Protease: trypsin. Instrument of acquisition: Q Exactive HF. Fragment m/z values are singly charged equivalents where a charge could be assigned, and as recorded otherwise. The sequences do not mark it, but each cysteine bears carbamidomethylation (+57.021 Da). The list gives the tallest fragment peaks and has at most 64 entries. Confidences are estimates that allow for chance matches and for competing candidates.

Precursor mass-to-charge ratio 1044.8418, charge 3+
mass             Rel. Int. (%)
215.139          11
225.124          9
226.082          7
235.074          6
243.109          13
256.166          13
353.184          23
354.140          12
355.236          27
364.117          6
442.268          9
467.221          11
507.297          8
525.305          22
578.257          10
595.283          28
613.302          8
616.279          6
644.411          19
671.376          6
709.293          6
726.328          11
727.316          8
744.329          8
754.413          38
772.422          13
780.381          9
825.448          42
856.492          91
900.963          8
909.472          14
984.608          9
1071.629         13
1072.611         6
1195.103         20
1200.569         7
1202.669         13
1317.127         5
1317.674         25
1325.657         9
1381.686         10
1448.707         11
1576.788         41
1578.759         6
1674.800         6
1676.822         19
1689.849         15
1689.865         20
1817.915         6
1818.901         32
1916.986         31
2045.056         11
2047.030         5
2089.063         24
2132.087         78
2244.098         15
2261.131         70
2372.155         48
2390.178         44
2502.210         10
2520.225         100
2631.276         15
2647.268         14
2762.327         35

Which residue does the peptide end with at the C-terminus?
Arginine, written R.

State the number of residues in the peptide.
27 residues in total.

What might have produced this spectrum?
- ELQNQMQESQVQIQMDMSKPDLTAALR [99%]

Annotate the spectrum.
y22: 2520.225
y8: 856.492
y19: 2132.087
y20: 2261.131
y21-NH3: 2372.155
y14: 1576.788
y24: 2762.327
y17: 1916.986
b5-H2O: 595.283
y12: 1317.674
b3-H2O: 353.184
y15: 1689.865
y21++: 1195.103
y6: 644.411
y20-NH3: 2244.098
y23-NH3: 2631.276
y16++: 909.472
int(AAL): 256.166
int(QN): 243.109
y11: 1202.669
y10: 1071.629
y18: 2045.056
y13: 1448.707
a2: 215.139
b4-H2O: 467.221
b6-H2O: 726.328
y24++: 1381.686
y22-H2O: 2502.210
b2-H2O: 225.124
y14-NH3++: 780.381
b6-NH3: 727.316
b5: 613.302
y16-NH3++: 900.963
b6: 744.329
y16: 1817.915

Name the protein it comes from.
Desmin (desma, F1R8W3), residues 243 to 269.

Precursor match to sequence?
Theoretical m/z 1044.8423; mass error -0.4 ppm.

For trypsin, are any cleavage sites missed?
Missed cleavages: none.